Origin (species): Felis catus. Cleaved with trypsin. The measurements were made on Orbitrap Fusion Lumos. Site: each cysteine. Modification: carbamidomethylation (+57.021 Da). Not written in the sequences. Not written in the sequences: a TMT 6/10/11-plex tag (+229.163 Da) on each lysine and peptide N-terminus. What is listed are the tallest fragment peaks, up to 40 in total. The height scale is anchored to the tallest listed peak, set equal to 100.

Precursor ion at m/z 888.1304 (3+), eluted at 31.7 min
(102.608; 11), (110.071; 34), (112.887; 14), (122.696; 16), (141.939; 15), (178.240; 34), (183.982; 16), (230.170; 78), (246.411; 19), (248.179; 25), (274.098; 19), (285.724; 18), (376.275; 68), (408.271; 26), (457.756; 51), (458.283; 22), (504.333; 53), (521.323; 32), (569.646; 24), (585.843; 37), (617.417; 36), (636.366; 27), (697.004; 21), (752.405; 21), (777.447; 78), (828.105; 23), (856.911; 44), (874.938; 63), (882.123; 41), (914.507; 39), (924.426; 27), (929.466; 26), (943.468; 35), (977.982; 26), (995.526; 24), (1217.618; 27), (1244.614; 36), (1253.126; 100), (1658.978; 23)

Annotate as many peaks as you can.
{"y1 +K": 376.28, "y2 +Q": 504.33, "y3 +L": 617.42, "y4 +C": 777.45, "y5 +H": 914.51, "y5^2": 457.76, "y13^2": 924.43, "b2 +EV": 458.28, "b3^2 +K": 408.27, "b5^2 +PE": 521.32, "b6^2 +E": 585.84, "b7^2 +T": 636.37, "b11^2": 874.94, "b12^2 +H": 943.47, "precursor-H2O^3": 882.12, "imm H": 110.07, "intact tag": 230.17}

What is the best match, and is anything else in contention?
EVKPEETTCSEHCLQK
Match probability: 99%

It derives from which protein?
Tim10-like domain-containing protein (A0ABI7XZQ9), residues 106 to 121.